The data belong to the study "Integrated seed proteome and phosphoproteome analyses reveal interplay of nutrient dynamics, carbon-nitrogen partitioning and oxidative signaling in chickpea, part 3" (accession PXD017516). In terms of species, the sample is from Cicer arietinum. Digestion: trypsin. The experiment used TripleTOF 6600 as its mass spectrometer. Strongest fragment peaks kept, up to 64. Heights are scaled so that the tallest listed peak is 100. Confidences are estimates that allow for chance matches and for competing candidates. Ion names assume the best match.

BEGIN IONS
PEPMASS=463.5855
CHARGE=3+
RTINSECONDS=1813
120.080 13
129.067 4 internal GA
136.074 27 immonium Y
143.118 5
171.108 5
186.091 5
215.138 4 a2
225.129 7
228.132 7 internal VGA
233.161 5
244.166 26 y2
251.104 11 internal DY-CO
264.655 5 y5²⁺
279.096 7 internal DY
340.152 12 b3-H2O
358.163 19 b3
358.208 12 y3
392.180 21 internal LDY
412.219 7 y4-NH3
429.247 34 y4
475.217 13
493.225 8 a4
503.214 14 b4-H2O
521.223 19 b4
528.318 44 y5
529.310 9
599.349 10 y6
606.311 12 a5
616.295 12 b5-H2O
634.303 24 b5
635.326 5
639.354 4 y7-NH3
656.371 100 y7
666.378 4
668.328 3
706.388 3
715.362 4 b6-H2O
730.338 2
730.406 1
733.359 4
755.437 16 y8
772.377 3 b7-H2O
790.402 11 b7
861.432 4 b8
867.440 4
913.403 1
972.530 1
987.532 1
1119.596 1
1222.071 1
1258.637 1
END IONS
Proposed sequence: ELDYLVGAVANPK (0.99)
Modified residues: none; Chemical formula: C63H101N15O20; Theoretical neutral mass: 1387.7347 Da; Error: -0.0 ppm; Cleavages seen: 9 of 12; Protein match: Phosphoglycerate kinase (LOC101506568, A0A1S2XFX7)